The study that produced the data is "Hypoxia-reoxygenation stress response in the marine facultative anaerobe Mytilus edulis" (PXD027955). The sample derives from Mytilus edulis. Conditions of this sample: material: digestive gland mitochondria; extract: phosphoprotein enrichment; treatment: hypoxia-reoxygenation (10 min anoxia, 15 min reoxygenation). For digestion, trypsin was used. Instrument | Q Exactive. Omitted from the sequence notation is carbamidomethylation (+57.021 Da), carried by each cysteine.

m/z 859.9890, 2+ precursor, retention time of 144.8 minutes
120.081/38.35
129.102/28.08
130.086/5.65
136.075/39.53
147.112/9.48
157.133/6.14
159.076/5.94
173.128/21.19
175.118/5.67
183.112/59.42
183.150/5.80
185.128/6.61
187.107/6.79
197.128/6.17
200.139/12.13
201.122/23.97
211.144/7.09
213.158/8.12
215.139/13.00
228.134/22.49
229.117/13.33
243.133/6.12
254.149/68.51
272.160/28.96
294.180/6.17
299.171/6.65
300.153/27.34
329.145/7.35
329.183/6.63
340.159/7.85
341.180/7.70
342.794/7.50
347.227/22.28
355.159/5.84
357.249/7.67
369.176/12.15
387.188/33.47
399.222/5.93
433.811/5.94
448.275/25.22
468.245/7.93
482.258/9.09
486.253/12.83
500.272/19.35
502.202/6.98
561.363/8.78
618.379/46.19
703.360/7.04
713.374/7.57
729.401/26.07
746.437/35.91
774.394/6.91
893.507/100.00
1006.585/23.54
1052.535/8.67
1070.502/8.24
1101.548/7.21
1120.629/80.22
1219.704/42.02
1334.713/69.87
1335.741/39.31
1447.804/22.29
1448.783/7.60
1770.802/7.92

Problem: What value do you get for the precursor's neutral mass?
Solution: 1717.963 Da, obtained as 2 × (m/z − 1.00728).

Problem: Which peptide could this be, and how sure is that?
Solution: ISALDVNIFQGLTSLK [0.99]

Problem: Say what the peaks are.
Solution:
893.507	y8
1120.629	y10
1334.713	y12
254.149	b3-H2O
183.112	b2-H2O
618.379	y6
1219.704	y11
120.081	imm. F
746.437	y7
387.188	int SALD
272.160	b3
129.102	y1-H2O
300.153	int ALD
729.401	y7-NH3
448.275	y4
201.122	b2
1006.585	y9
228.134	int NI
1447.804	y13
347.227	y3
173.128	a2
500.272	b5
229.117	int LD
215.139	int LT
200.139	int NI-CO
147.112	y1
482.258	b5-H2O
561.363	y5
713.374	b7
329.145	int DVN
299.171	int QGL
185.128	int AL
197.128	int LT-H2O
157.133	int AL-CO
159.076	int SA
399.222	int ALDV
130.086	y1-NH3

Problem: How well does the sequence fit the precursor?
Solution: A theoretical m/z of 859.9880 puts the error at +1.2 ppm.

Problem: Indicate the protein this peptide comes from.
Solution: CSMD (MEDL_63608, A0A8S3VEK8), residues 12 to 27.